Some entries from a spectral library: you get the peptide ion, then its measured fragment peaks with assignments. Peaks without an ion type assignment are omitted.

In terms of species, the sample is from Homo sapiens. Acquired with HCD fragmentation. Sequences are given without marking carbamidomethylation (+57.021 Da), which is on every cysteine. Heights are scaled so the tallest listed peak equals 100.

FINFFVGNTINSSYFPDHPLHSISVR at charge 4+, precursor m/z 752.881
peak_mz: 110.071, y: 22.5, id: immonium H; peak_mz: 120.081, y: 100.0, id: immonium F;
peak_mz: 136.075, y: 27.7, id: immonium Y; peak_mz: 172.071, y: 5.0, id: int(GN);
peak_mz: 175.119, y: 14.8, id: y1; peak_mz: 187.144, y: 12.4, id: int(TI-CO);
peak_mz: 197.129, y: 5.6, id: int(TI-H2O); peak_mz: 202.082, y: 15.4, id: int(NS);
peak_mz: 215.139, y: 6.8, id: int(TI); peak_mz: 228.134, y: 7.3, id: int(IN);
peak_mz: 233.164, y: 73.7, id: a2; peak_mz: 234.123, y: 18.9, id: int(NF-CO);
peak_mz: 253.092, y: 6.5, id: int(DH); peak_mz: 255.108, y: 9.8, id: int(GNT-H2O);
peak_mz: 261.159, y: 29.9, id: b2; peak_mz: 262.118, y: 16.6, id: int(NF);
peak_mz: 273.118, y: 9.3, id: int(GNT); peak_mz: 295.143, y: 7.6, id: int(FF);
peak_mz: 350.145, y: 11.4, id: int(PDH); peak_mz: 361.221, y: 6.9, id: y3;
peak_mz: 372.187, y: 5.0, id: int(VGNT); peak_mz: 375.202, y: 28.1, id: b3;
peak_mz: 409.186, y: 27.6, id: int(NFF); peak_mz: 454.768, y: 7.8, id: y8²⁺;
peak_mz: 494.274, y: 7.4, id: a4; peak_mz: 508.255, y: 7.0, id: int(NFFV);
peak_mz: 514.292, y: 13.0, id: y9-H2O²⁺; peak_mz: 522.270, y: 9.3, id: b4;
peak_mz: 523.298, y: 18.7, id: y9²⁺; peak_mz: 561.335, y: 16.3, id: y5;
peak_mz: 620.334, y: 7.6, id: y11-H2O²⁺; peak_mz: 629.337, y: 50.7, id: y11²⁺;
peak_mz: 669.339, y: 9.1, id: b5; peak_mz: 698.394, y: 15.6, id: y6;
peak_mz: 702.872, y: 22.4, id: y12²⁺; peak_mz: 768.409, y: 6.5, id: b6;
peak_mz: 784.403, y: 11.6, id: y13²⁺; peak_mz: 811.477, y: 7.1, id: y7;
peak_mz: 827.919, y: 15.1, id: y14²⁺; peak_mz: 871.436, y: 15.2, id: y15²⁺;
peak_mz: 908.529, y: 64.4, id: y8; peak_mz: 919.445, y: 5.2, id: y16-H2O²⁺;
peak_mz: 919.944, y: 10.1, id: y16-NH3²⁺; peak_mz: 928.455, y: 31.4, id: y16²⁺;
peak_mz: 1022.510, y: 5.0, id: b9-H2O; peak_mz: 1045.589, y: 24.0, id: y9;
peak_mz: 1257.668, y: 31.7, id: y11; peak_mz: 1404.742, y: 5.7, id: y12
Confidence in the match: secure, 99%

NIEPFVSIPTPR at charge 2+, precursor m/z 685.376
peak_mz: 120.081, y: 5.4, id: immonium F; peak_mz: 200.140, y: 61.7, id: a2;
peak_mz: 211.108, y: 4.0, id: b2-NH3; peak_mz: 217.134, y: 4.3, id: int(PF-CO);
peak_mz: 228.135, y: 52.4, id: b2; peak_mz: 245.129, y: 12.0, id: int(PF);
peak_mz: 357.178, y: 24.3, id: b3; peak_mz: 452.262, y: 4.3, id: y4-H2O;
peak_mz: 453.250, y: 4.5, id: y4-NH3; peak_mz: 470.273, y: 36.3, id: y4;
peak_mz: 507.298, y: 3.7, id: y9²⁺; peak_mz: 583.356, y: 5.7, id: y5;
peak_mz: 670.391, y: 39.8, id: y6; peak_mz: 769.467, y: 17.7, id: y7;
peak_mz: 916.532, y: 5.7, id: y8; peak_mz: 1013.582, y: 100.0, id: y9;
peak_mz: 1142.627, y: 23.9, id: y10
Confidence in the match: secure, 99%

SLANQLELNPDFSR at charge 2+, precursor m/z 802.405
peak_mz: 101.071, y: 18.6, id: immonium Q; peak_mz: 120.081, y: 39.7, id: immonium F;
peak_mz: 173.128, y: 40.6, id: a2; peak_mz: 175.119, y: 46.8, id: y1;
peak_mz: 186.087, y: 8.8, id: int(AN); peak_mz: 201.124, y: 44.7, id: b2;
peak_mz: 228.134, y: 7.3, id: int(LN); peak_mz: 242.151, y: 6.9, id: int(QL);
peak_mz: 243.108, y: 22.3, id: int(NQ); peak_mz: 243.133, y: 6.7, id: int(LE);
peak_mz: 262.151, y: 18.8, id: y2; peak_mz: 272.160, y: 6.4, id: b3;
peak_mz: 314.146, y: 9.3, id: int(ANQ); peak_mz: 386.205, y: 9.8, id: b4;
peak_mz: 409.218, y: 30.3, id: y3; peak_mz: 427.232, y: 7.3, id: int(LANQ);
peak_mz: 497.238, y: 9.0, id: b5-NH3; peak_mz: 514.264, y: 19.3, id: b5;
peak_mz: 610.314, y: 9.3, id: b6-NH3; peak_mz: 621.298, y: 87.7, id: y5;
peak_mz: 735.341, y: 73.9, id: y6; peak_mz: 848.425, y: 71.6, id: y7;
peak_mz: 977.463, y: 100.0, id: y8; peak_mz: 1090.556, y: 68.9, id: y9;
peak_mz: 1201.561, y: 6.7, id: y10-NH3; peak_mz: 1218.605, y: 22.1, id: y10;
peak_mz: 1332.647, y: 16.8, id: y11
Confidence in the match: secure, 99%

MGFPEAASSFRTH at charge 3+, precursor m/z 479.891
peak_mz: 102.055, y: 3.1, id: immonium E; peak_mz: 104.053, y: 29.6, id: immonium M;
peak_mz: 110.072, y: 9.6, id: immonium H; peak_mz: 120.081, y: 100.0, id: immonium F;
peak_mz: 156.077, y: 14.1, id: y1; peak_mz: 161.074, y: 6.3, id: a2;
peak_mz: 189.069, y: 24.9, id: b2; peak_mz: 199.108, y: 28.9, id: int(PE-CO);
peak_mz: 227.102, y: 34.2, id: int(PE); peak_mz: 257.124, y: 3.4, id: y2;
peak_mz: 298.140, y: 25.6, id: int(PEA); peak_mz: 336.137, y: 9.6, id: b3;
peak_mz: 367.681, y: 6.9, id: y6²⁺; peak_mz: 368.181, y: 16.5, id: y10³⁺;
peak_mz: 369.176, y: 6.4, id: int(PEAA); peak_mz: 403.200, y: 3.9, id: y7²⁺;
peak_mz: 438.719, y: 5.4, id: y8²⁺; peak_mz: 494.235, y: 4.7, id: y9-H2O²⁺;
peak_mz: 503.237, y: 5.5, id: y9²⁺; peak_mz: 542.761, y: 4.6, id: y10-H2O²⁺;
peak_mz: 551.767, y: 40.3, id: y10²⁺; peak_mz: 560.293, y: 7.6, id: y4;
peak_mz: 647.327, y: 14.9, id: y5; peak_mz: 734.358, y: 34.3, id: y6;
peak_mz: 805.395, y: 24.7, id: y7; peak_mz: 876.432, y: 41.7, id: y8;
peak_mz: 1005.474, y: 18.1, id: y9; peak_mz: 1102.518, y: 5.2, id: y10
Confidence in the match: secure, 99%

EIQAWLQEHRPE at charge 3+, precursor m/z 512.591
peak_mz: 159.092, y: 54.2, id: immonium W; peak_mz: 200.103, y: 8.6, id: int(QA);
peak_mz: 215.139, y: 89.6, id: a2; peak_mz: 225.123, y: 30.2, id: b2-H2O;
peak_mz: 230.128, y: 10.4, id: int(AW-CO); peak_mz: 242.149, y: 18.9, id: int(IQ);
peak_mz: 245.113, y: 40.5, id: y2; peak_mz: 258.125, y: 35.9, id: int(AW);
peak_mz: 353.181, y: 55.7, id: b3-H2O; peak_mz: 386.182, y: 18.3, id: int(QAW);
peak_mz: 389.186, y: 16.8, id: y6-H2O²⁺; peak_mz: 389.681, y: 22.4, id: y6-NH3²⁺;
peak_mz: 398.192, y: 21.9, id: y6²⁺; peak_mz: 401.214, y: 33.5, id: y3;
peak_mz: 424.216, y: 6.2, id: b4-H2O; peak_mz: 454.733, y: 74.2, id: y7²⁺;
peak_mz: 538.272, y: 64.3, id: y4; peak_mz: 539.264, y: 32.2, id: y8-NH3²⁺;
peak_mz: 547.773, y: 79.1, id: y8²⁺; peak_mz: 583.291, y: 79.4, id: y9²⁺;
peak_mz: 638.318, y: 27.5, id: y10-H2O²⁺; peak_mz: 638.809, y: 100.0, id: y10-NH3²⁺;
peak_mz: 647.320, y: 26.5, id: y10²⁺; peak_mz: 667.317, y: 69.2, id: y5;
peak_mz: 777.367, y: 7.9, id: y6-H2O; peak_mz: 778.352, y: 19.5, id: y6-NH3;
peak_mz: 795.375, y: 84.6, id: y6; peak_mz: 908.460, y: 70.5, id: y7;
peak_mz: 1094.532, y: 20.0, id: y8
Confidence in the match: secure, 99%

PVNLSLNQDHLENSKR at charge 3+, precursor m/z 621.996
peak_mz: 169.134, y: 49.5, id: a2; peak_mz: 175.118, y: 2.8, id: y1;
peak_mz: 197.129, y: 24.9, id: b2; peak_mz: 311.173, y: 15.8, id: b3;
peak_mz: 424.253, y: 5.0, id: b4; peak_mz: 442.240, y: 5.6, id: y7²⁺;
peak_mz: 607.331, y: 3.8, id: b11-H2O²⁺; peak_mz: 612.297, y: 30.6, id: y10-NH3²⁺;
peak_mz: 616.001, y: 3.2, id: precursor-H2O³⁺; peak_mz: 616.323, y: 13.1, id: b11²⁺;
peak_mz: 633.323, y: 4.8, id: y5; peak_mz: 677.347, y: 10.9, id: y11²⁺;
peak_mz: 720.869, y: 43.5, id: y12²⁺; peak_mz: 777.408, y: 19.6, id: y13²⁺;
peak_mz: 825.921, y: 12.5, id: y14-NH3²⁺; peak_mz: 834.429, y: 100.0, id: y14²⁺;
peak_mz: 883.968, y: 21.4, id: y15²⁺
Confidence in the match: secure, 99%